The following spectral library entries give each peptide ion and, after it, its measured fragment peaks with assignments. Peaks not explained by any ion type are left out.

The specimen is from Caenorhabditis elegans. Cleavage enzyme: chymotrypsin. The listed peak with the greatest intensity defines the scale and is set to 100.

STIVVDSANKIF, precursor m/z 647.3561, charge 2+
120.081	26	imm(F)
161.092	14	a2
166.086	46	y1
171.076	8	b2-H2O
189.087	24	b2
284.161	100	b3-H2O
302.171	50	b3
314.185	7	ANK internal
356.232	7	NKI internal
373.244	8	a4
383.231	10	b4-H2O
401.240	34	b4
407.266	7	y3
500.309	10	b5
521.308	10	y4
794.404	13	y7
893.477	18	y8
992.539	8	y9
1128.628	13	b11
Estimated confidence: 99%

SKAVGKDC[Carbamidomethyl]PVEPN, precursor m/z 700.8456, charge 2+
133.061	12	y1
169.134	3	PV-CO internal
171.113	2	AV internal
186.124	2	GK internal
197.129	2	PV internal
213.088	11	y2-NH3
216.135	11	b2
228.135	4	AVG internal
230.114	100	y2
269.162	5	b3-H2O
276.066	2	DC[Carbamidomethyl] internal
287.172	7	b3
299.209	2	KAV internal
326.172	6	PVE internal
341.147	3	y3-H2O
357.160	2	C[Carbamidomethyl]PV internal
358.246	2	a4
359.157	2	y3
386.241	5	b4
443.263	1	b5
461.183	3	GKDC[Carbamidomethyl] internal
472.188	2	DC[Carbamidomethyl]PV internal
486.204	3	C[Carbamidomethyl]PVE internal
555.279	3	y5
571.359	4	b6
668.375	4	b7-H2O
686.385	3	b7
715.310	1	y6
846.416	8	b8
943.469	3	b9
1014.543	9	a10
1015.455	4	y9
1024.527	1	b10-H2O
1042.539	8	b10
1114.523	2	y10
1143.585	5	a11
1153.571	3	b11-H2O
1171.581	23	b11
1185.561	3	y11
Estimated confidence: 99%

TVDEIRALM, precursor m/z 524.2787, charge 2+
104.053	3	imm(M)
150.058	4	y1
173.129	100	a2
183.113	3	b2-H2O
185.128	1	AL internal
215.103	1	VD internal
217.082	2	DE-CO internal
245.077	4	DE internal
316.151	2	b3
490.281	6	y4
514.262	5	DEIR internal
603.365	24	y5
714.384	4	b6
732.407	20	y6
757.416	2	a7
785.416	2	b7
829.421	3	y7-H2O
847.433	100	y7
870.503	2	a8
898.501	1	b8
946.503	5	y8
Estimated confidence: 99%

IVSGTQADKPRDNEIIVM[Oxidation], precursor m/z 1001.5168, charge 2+
166.053	54	y1
185.165	73	a2
213.160	37	b2
230.114	8	TQ internal
265.122	55	y2
374.168	10	SGTQ internal
612.274	11	PRDNE internal
725.360	11	PRDNEI internal
747.371	10	b14-H2O++
772.385	10	b8
1038.561	34	y9-CH4SO
1102.555	27	y9
1166.655	39	y10-CH4SO
1230.654	16	y10
1345.678	9	y11
1352.720	27	y12-CH4SO
1416.722	15	y12
1480.773	17	y13-CH4SO
1483.759	12	a14
1511.748	100	b14
1596.838	66	a15
1606.824	9	b15-H2O
1624.832	78	b15
1638.844	8	y15-CH4SO
1709.918	43	a16
1725.880	21	y16-CH4SO
1737.916	45	b16
Estimated confidence: 99%

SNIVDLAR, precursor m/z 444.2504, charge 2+
158.093	5	y1-NH3
174.088	11	a2
175.119	31	y1
185.056	18	b2-NH3
185.129	3	LA internal
200.140	12	NI-CO internal
202.083	100	b2
228.135	3	NI internal
229.130	15	y2-NH3
246.157	7	y2
298.140	9	b3-NH3
300.156	3	DLA internal
315.167	9	b3
328.187	13	IVD internal
342.214	6	y3-NH3
359.241	73	y3
457.242	7	y4-NH3
474.268	85	y4
573.337	84	y5
686.421	33	y6
Estimated confidence: 99%